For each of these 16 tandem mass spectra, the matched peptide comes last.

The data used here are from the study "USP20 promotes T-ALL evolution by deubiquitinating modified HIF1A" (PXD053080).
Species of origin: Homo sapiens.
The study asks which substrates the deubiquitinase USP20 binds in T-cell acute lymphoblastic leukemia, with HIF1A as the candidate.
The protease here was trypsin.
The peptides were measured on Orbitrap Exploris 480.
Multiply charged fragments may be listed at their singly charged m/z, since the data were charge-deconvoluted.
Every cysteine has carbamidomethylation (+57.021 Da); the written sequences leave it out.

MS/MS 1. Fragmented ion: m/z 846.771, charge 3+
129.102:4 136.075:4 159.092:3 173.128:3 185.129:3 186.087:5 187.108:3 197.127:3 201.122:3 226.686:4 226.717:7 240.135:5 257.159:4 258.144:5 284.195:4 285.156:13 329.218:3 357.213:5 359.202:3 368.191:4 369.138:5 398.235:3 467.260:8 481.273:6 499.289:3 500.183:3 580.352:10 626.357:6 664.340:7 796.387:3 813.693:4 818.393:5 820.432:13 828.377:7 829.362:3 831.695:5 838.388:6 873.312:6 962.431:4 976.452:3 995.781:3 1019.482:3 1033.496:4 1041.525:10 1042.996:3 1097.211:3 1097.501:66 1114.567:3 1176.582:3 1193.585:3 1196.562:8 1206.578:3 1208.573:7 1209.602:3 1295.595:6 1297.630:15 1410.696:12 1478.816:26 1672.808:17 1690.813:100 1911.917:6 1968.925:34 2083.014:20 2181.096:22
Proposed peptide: VSAVVLGCLIANRPDGNCQPATPK via the M+1 peak, highly likely
Calculated monoisotopic mass: 2536.2890 Da
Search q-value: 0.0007
Source protein: S phase cyclin A-associated protein in the endoplasmic reticulum (SCAPER, Q9BY12)
Species: Homo sapiens
Neutral mass: 2537.291 Da (M+1 peak)
Matched peaks:
y5 2+	257.159
y17	1911.917
y18	1968.925
y19 2+	1041.525
y20	2181.096
b2	187.108
b3	258.144
b4	357.213
y1-H2O	129.102
y4-H2O	398.235
y18-NH3 2+	976.452
b3-H2O	240.135
a4	329.218

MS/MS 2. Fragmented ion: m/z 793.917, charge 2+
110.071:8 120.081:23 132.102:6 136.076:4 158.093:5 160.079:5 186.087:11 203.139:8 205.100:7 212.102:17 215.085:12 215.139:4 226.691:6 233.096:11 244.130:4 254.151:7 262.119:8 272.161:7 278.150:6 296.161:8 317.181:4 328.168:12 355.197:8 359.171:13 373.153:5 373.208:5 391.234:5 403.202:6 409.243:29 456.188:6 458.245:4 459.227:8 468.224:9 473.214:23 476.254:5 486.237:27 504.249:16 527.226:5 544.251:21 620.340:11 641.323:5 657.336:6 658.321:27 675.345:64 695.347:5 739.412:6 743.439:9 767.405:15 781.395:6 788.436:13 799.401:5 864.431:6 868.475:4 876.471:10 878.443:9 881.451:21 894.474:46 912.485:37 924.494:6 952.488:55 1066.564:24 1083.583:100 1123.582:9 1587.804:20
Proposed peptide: MTLGTPPTLPNFNAL, almost certain
Calculated monoisotopic mass: 1585.8174 Da
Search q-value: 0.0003
Source protein: SCY1-like protein 2 (SCYL2, Q6P3W7)
Species: Homo sapiens
Neutral mass: 1585.819 Da
Matched peaks:
y1	132.102
y2	203.139
y3	317.181
y6	675.345
y7	788.436
y10	1083.583
b2	233.096
b4	403.202
b5	504.249
b8	799.401
b9	912.485
b11	1123.582
y6-NH3	658.321
y10-NH3	1066.564
b2-H2O	215.085
b3-H2O	328.168
b5-H2O	486.237
b8-H2O	781.395
b9-H2O	894.474
a2	205.100
a5	476.254
internal NA-CO	158.093
internal NA	186.087
internal PN	212.102
internal TL	215.139
internal TLG-H2O	254.151
internal NF	262.119
internal TLG	272.161
internal TPP-H2O	278.150
internal TPP	296.161
internal PNF	359.171
internal TLGT	373.208
internal PPTL	409.243
internal PNFN	473.214
internal PNFNA	544.251
internal PPTLPN	620.340
F immonium	120.081

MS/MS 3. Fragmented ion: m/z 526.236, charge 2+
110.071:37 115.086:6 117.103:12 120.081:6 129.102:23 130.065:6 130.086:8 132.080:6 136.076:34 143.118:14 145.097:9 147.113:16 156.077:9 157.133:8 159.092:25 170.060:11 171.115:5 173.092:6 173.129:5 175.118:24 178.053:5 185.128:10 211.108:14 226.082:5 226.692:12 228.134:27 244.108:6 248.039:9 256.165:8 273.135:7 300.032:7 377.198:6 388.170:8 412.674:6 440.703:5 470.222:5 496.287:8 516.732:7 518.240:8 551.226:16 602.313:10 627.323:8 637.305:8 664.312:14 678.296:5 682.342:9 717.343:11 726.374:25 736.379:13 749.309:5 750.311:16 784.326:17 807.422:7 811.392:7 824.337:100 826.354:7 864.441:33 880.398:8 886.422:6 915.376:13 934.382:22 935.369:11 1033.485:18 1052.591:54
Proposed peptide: VQCLTCDR, highly likely
Calculated monoisotopic mass: 1050.4587 Da
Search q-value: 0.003
Neutral mass: 1050.457 Da
Matched peaks:
y1	175.118
y4	551.226
y5	664.312
y6	824.337
y6 2+	412.674
b2	228.134
b3	388.170
y7-H2O	934.382
y7-NH3	935.369
b2-NH3	211.108

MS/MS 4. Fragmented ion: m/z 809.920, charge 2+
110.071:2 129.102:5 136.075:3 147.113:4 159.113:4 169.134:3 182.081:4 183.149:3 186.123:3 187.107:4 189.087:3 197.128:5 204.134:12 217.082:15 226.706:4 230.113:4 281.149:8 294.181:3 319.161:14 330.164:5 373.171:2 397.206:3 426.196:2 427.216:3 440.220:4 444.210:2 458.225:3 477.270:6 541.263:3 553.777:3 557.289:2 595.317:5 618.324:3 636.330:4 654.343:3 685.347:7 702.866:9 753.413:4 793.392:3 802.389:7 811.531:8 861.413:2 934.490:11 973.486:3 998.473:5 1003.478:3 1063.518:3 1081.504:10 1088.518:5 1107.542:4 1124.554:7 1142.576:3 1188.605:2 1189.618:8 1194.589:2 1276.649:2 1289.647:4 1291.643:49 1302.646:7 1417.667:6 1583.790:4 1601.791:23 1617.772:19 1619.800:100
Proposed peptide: IDSVAAQPTATSPVVY, highly likely
Calculated monoisotopic mass: 1617.8250 Da
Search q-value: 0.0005
Source protein: Nuclear pore complex protein Nup153 (NUP153, P49790)
Species: Homo sapiens
Neutral mass: 1617.825 Da
Matched peaks:
y1	182.081
y2	281.149
y4	477.270
y9	934.490
b6	557.289
b7	685.347
b12	1142.576
b4-H2O	397.206
b12-H2O	1124.554
Y immonium	136.075

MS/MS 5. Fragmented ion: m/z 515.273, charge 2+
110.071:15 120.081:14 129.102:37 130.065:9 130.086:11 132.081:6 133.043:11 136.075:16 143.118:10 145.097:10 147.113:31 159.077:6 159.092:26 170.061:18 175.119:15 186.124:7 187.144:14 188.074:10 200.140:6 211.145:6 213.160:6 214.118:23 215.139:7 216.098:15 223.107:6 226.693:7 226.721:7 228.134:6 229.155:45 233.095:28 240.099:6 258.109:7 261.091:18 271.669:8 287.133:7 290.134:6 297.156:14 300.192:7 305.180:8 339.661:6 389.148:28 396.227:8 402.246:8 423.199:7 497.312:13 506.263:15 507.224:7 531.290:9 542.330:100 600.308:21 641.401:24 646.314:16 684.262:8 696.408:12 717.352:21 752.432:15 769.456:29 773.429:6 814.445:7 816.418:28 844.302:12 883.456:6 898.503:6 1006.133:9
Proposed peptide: MEQVPAQVK, almost certain
Calculated monoisotopic mass: 1028.5325 Da
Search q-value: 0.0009
Source protein: Threonylcarbamoyladenosine tRNA methylthiotransferase (CDKAL1, Q5VV42)
Species: Homo sapiens
Neutral mass: 1028.531 Da
Matched peaks:
y1	147.113
y5	542.330
y5 2+	271.669
y6	641.401
y7	769.456
y8	898.503
b2	261.091
b3	389.148
y1-H2O	129.102
y1-NH3	130.086
y2-NH3	229.155
y7-NH3	752.432
a2	233.095
prec-H2O 2+	506.263
internal PAQ	297.156
internal QVPA	396.227

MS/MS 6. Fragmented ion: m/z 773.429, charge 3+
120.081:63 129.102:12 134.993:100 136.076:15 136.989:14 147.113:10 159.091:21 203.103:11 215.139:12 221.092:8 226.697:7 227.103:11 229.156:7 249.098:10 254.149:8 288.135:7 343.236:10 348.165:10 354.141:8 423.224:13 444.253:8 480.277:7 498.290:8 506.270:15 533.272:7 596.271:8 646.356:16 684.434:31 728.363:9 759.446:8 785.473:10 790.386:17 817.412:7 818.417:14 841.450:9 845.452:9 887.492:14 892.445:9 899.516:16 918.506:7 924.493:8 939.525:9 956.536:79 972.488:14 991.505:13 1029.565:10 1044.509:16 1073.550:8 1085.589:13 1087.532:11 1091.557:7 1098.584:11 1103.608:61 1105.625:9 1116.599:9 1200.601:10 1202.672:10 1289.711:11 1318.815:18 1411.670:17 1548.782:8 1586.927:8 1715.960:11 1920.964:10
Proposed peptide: ITGVFGAIAGAASVFGNTPLDVIK, almost certain
Calculated monoisotopic mass: 2317.2682 Da
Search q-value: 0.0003
Source protein: Tricarboxylate transport protein, mitochondrial (SLC25A1, P53007)
Species: Homo sapiens
Neutral mass: 2317.265 Da
Matched peaks:
y1	147.113
y6	684.434
y7	785.473
y8	899.516
y9	956.536
y10	1103.608
y11	1202.672
y12	1289.711
b2	215.139
b7	646.356
b8	759.446
b10	887.492
b12	1029.565
b13	1116.599
y1-H2O	129.102
y9-NH3	939.525
y10-H2O	1085.589
b3-H2O	254.149
b13-H2O	1098.584
F immonium	120.081

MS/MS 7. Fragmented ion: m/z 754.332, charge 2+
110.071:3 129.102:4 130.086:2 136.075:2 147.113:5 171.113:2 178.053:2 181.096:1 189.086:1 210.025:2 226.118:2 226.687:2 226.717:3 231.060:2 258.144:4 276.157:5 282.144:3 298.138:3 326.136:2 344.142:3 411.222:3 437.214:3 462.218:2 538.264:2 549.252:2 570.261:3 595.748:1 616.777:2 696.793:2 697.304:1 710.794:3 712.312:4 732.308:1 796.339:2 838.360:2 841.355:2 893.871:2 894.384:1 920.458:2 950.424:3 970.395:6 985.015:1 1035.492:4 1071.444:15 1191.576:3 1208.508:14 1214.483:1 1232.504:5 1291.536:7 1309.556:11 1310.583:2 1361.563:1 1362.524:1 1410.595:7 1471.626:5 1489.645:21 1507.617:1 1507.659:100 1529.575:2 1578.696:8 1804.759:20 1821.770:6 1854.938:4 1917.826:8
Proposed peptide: PTTHTEEYSGEEK, almost certain
Calculated monoisotopic mass: 1506.6474 Da
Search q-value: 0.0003
Source protein: Protein arginine N-methyltransferase 5 (PRMT5, O14744)
Species: Homo sapiens
Neutral mass: 1506.649 Da
Matched peaks:
y1	147.113
y2	276.157
y4	462.218
y5	549.252
y6	712.312
y7	841.355
y8	970.395
y9	1071.444
y10	1208.508
y11	1309.556
y12	1410.595
b4	437.214
b5	538.264
b7	796.339
b11	1232.504
b12	1361.563
y1-H2O	129.102
y1-NH3	130.086
y2-H2O	258.144
y10-H2O 2+	595.748
y11-H2O	1291.536
y12-H2O 2+	696.793
b2-H2O	181.096
b3-H2O	282.144
b11-H2O	1214.483
a2	171.113
prec	1507.659
H immonium	110.071
Y immonium	136.075

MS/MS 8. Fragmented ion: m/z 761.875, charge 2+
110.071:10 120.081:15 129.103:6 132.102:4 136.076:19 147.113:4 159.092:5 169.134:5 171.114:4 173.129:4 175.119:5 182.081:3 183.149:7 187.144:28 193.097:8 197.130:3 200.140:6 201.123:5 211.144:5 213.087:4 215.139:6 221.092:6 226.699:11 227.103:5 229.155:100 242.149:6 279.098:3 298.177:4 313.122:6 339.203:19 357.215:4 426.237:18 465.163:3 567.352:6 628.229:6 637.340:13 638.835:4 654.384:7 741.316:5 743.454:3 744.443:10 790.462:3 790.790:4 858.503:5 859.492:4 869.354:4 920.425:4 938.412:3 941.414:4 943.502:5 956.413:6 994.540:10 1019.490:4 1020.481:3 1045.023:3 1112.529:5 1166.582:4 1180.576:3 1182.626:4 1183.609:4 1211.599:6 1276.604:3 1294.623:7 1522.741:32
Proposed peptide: GYEDYLQSPLQPL, almost certain
Calculated monoisotopic mass: 1521.7351 Da
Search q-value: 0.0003
Source protein: Protein arginine N-methyltransferase 5 (PRMT5, O14744)
Species: Homo sapiens
Neutral mass: 1521.735 Da
Matched peaks:
y1	132.102
y2	229.155
y3	357.215
y5	567.352
y6	654.384
b2	221.092
b4	465.163
b5	628.229
b6	741.316
b7	869.354
b8	956.413
y2-H2O	211.144
y3-H2O	339.203
b11-H2O	1276.604
a2	193.097
prec	1522.741
internal SPL	298.177
internal LQSP	426.237
Y immonium	136.076

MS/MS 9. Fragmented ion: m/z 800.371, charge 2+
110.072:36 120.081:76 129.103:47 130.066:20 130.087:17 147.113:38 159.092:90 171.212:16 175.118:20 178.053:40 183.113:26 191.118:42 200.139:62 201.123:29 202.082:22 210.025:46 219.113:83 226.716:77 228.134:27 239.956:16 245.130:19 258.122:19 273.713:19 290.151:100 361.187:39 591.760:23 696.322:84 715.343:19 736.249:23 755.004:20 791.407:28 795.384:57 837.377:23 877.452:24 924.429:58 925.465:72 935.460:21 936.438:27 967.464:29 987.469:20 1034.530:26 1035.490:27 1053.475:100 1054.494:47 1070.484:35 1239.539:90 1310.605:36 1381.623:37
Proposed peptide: FAAAWEEVGDTFEK, almost certain
Calculated monoisotopic mass: 1598.7253 Da
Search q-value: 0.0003
Source protein: Coatomer subunit gamma-2 (COPG2, Q9UBF2)
Species: Homo sapiens
Neutral mass: 1598.727 Da
Matched peaks:
y1	147.113
y6	696.322
y7	795.384
y8	924.429
y9	1053.475
y10	1239.539
y11	1310.605
y12	1381.623
b2	219.113
b3	290.151
b4	361.187
y1-H2O	129.103
y1-NH3	130.087
a2	191.118
internal AW	258.122
F immonium	120.081
W immonium	159.092

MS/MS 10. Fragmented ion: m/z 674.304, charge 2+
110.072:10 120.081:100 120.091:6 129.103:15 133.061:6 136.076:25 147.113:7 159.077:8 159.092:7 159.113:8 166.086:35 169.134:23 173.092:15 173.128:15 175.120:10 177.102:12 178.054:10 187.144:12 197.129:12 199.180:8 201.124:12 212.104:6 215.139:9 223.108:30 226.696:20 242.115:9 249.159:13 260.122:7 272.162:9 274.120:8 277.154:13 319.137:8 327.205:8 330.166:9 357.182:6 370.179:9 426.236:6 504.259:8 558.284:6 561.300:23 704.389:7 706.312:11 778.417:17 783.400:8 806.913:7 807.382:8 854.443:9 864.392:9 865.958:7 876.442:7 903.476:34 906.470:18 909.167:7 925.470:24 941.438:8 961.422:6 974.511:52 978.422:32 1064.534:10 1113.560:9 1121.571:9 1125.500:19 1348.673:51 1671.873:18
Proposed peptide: KNNFSDTGNFGF, almost certain
Calculated monoisotopic mass: 1346.5891 Da
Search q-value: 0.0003
Source protein: Large ribosomal subunit protein uL5 (RPL11, P62913)
Species: Homo sapiens
Neutral mass: 1346.593 Da
Matched peaks:
y1	166.086
y2	223.108
y3	370.179
b3	357.182
b4	504.259
b6	706.312
b8	864.392
b9	978.422
b10	1125.500
F immonium	120.081

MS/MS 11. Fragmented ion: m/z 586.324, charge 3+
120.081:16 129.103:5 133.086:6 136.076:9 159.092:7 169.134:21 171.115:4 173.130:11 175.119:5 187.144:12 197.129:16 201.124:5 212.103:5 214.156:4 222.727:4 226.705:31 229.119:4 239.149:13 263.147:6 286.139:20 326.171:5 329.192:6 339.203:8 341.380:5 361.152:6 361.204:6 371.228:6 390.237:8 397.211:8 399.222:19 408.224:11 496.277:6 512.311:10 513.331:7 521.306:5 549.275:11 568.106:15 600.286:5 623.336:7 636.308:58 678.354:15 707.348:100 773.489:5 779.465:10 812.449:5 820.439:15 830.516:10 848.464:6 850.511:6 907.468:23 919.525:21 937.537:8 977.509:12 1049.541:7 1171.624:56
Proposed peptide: IGDILPVAASIASTSWR, almost certain
Calculated monoisotopic mass: 1755.9519 Da
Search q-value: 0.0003
Source protein: E3 ubiquitin-protein ligase HERC2 (HERC2, O95714)
Species: Homo sapiens
Neutral mass: 1755.950 Da
Matched peaks:
y1	175.119
y2	361.204
y4	549.275
y5	636.308
y6	707.348
y7	820.439
y8	907.468
y10	1049.541
y12 2+	623.336
b2	171.115
b3	286.139
b4	399.222
b5	512.311
b8	779.465
b9	850.511
b10	937.537
b10-H2O	919.525
a4	371.228
internal PV-CO	169.134
internal SI-CO	173.130
internal PV	197.129
internal SI	201.124
internal DI	229.119
internal PVAA	339.203
W immonium	159.092

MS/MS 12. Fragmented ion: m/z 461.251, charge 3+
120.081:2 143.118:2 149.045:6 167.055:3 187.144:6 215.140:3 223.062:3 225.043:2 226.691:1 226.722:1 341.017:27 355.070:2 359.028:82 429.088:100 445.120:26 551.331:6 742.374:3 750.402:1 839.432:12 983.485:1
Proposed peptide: TLLAGSPPFWHR, highly likely
Calculated monoisotopic mass: 1380.7303 Da
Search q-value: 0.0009
Neutral mass: 1380.731 Da
Matched peaks:
y5	742.374
y6	839.432
y8	983.485
b2	215.140
a2	187.144
F immonium	120.081

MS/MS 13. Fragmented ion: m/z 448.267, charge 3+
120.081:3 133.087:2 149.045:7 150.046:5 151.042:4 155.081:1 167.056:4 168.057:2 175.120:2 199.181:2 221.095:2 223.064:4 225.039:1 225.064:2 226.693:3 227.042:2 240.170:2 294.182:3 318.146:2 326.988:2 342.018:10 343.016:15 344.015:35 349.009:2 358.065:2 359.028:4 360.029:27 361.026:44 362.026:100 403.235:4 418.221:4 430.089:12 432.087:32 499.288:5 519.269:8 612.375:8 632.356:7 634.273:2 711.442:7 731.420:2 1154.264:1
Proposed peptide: KGDVVIVLTGWR, highly likely
Calculated monoisotopic mass: 1341.7769 Da
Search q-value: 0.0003
Source protein: Pyruvate kinase PKM (PKM, P14618)
Species: Homo sapiens
Neutral mass: 1341.779 Da
Matched peaks:
y1	175.120
y3	418.221
y4	519.269
y5	632.356
y6	731.420
b5	499.288
b6	612.375
b7	711.442

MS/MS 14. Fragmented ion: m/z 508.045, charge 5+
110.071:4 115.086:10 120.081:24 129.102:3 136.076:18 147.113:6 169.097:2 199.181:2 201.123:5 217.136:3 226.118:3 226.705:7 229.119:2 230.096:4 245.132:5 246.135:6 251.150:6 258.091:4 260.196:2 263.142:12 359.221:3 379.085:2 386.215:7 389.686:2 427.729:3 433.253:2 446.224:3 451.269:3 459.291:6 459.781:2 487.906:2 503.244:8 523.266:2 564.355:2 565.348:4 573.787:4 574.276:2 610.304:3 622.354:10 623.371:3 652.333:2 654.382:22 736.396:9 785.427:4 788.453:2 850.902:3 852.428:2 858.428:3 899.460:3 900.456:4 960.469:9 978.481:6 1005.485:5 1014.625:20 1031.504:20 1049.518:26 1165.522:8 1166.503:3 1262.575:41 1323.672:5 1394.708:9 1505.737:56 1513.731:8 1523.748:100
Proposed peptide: LHN[Deamidated]FHQLSAPQPCFTFSHPNR, highly likely; LHNFHQ[Deamidated]LSAPQPCFTFSHPNR, less likely
Localization is not certain.
Calculated monoisotopic mass: 2535.1866 Da
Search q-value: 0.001
Source protein: Protein arginine N-methyltransferase 5 (PRMT5, O14744)
Species: Homo sapiens
Neutral mass: 2535.189 Da
Matched peaks for the first candidate:
y3	386.215
y4	523.266
y5	610.304
y7	858.428
y8	1005.485
y8 2+	503.244
y9	1165.522
y10	1262.575
b2	251.150
b6 2+	389.686
b7 2+	446.224
b8	978.481
b9	1049.518
b10 2+	573.787
b8-H2O	960.469
b9-H2O	1031.504
H immonium	110.071
F immonium	120.081

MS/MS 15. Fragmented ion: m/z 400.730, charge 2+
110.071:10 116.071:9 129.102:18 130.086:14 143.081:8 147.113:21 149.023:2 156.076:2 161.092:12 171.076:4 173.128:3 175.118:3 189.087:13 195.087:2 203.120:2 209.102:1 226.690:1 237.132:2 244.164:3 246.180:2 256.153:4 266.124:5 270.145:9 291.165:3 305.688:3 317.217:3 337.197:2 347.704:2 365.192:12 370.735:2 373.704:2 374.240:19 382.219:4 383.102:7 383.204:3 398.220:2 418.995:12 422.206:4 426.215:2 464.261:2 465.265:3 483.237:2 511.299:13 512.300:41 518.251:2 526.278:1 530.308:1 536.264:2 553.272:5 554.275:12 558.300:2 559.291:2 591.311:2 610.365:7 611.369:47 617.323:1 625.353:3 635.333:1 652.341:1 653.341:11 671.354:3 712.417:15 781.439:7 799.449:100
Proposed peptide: STVHGAVK via the M+2 peak, almost certain
Calculated monoisotopic mass: 797.4396 Da
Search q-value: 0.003
Source protein: Wolframin (WFS1, O76024)
Species: Homo sapiens
Neutral mass: 799.445 Da (M+2 peak)
Matched peaks:
y1	147.113
y2	246.180
y3	317.217
y4	374.240
y5	511.299
y5 2+	256.153
y6	610.365
y6 2+	305.688
b2	189.087
b6	553.272
b7	652.341
y1-H2O	129.102
y1-NH3	130.086
b2-H2O	171.076
b3-H2O	270.145
a2	161.092
internal HGA	266.124
internal VHGA	365.192
H immonium	110.071
y5 M+1	512.300
b6 M+1	554.275
y6 M+1	611.369
b7 M+1	653.341

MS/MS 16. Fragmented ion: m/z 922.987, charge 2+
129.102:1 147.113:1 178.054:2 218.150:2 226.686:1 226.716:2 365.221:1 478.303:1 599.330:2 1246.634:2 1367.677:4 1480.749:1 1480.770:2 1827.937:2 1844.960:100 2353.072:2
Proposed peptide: LSQNRPPPNAYELFAK, highly likely
Calculated monoisotopic mass: 1843.9581 Da
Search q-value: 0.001
Source protein: Protein arginine N-methyltransferase 5 (PRMT5, O14744)
Species: Homo sapiens
Neutral mass: 1843.959 Da
Matched peaks:
y1	147.113
y2	218.150
y3	365.221
y4	478.303
y11	1246.634
b5	599.330
b12	1367.677
b13	1480.749
y1-H2O	129.102
prec	1844.960